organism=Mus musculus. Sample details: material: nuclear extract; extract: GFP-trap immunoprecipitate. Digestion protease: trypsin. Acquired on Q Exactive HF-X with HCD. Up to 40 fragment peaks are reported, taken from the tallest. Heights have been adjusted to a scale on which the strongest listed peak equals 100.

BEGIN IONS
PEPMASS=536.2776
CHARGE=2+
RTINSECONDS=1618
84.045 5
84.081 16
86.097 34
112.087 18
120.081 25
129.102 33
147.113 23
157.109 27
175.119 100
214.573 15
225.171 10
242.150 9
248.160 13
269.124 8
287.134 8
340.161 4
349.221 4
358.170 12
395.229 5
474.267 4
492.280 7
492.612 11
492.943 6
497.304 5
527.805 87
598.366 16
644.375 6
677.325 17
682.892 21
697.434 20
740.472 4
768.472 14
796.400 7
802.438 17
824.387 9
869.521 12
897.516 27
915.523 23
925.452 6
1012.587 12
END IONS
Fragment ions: none made
Top hit: unassigned
Precursor neutral mass: 1070.541 Da